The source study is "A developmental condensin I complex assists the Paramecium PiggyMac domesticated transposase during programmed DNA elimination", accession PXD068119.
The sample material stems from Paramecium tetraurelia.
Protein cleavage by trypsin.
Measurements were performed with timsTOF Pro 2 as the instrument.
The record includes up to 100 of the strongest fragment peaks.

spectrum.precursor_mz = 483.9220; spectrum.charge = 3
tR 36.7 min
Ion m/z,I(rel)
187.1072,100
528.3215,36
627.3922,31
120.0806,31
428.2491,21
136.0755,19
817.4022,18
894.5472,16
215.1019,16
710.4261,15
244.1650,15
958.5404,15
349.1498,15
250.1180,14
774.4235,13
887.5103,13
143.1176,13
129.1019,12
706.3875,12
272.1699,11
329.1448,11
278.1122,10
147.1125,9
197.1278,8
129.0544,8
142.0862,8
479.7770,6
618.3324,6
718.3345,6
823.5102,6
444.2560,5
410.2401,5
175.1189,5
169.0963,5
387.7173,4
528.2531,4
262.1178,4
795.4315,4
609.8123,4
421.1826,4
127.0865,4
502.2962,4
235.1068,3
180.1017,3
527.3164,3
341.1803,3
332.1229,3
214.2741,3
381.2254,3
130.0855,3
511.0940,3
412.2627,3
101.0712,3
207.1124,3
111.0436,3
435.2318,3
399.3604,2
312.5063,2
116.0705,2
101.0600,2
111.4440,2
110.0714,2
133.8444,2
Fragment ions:
y1 +R: 175.1189
y2 +P: 272.1699
y5 +GAK: 528.3215
y6 +V: 627.3922
y7 +M(ox): 774.4235
y7++: 387.7173
y8 +L: 887.5103
y8++: 444.2560
y9 +A: 958.5404
y9++: 479.7770
y11++ +NY: 618.3324
b2 +DV: 215.1019
b3 +N: 329.1448
y7-CH4SO: 710.4261
y8-CH4SO: 823.5102
y8-CH4SO++: 412.2627
y9-CH4SO: 894.5472
y11-NH3++: 609.8123
a2: 187.1072
internal YA-CO: 207.1124
internal YA: 235.1068
internal NY-CO: 250.1180
internal NY: 278.1122
internal NYA: 349.1498
immonium Y: 136.0755
Candidate sequences:
1. DVNYALM(ox)VGAKPR (high, 99%)
Mods: oxidation on M7; Explained intensity: 61%; Bond coverage: 9 of 12; Measured neutral mass: 1448.744 Da; Order not shown by the fragments: D1-V2, G9-K11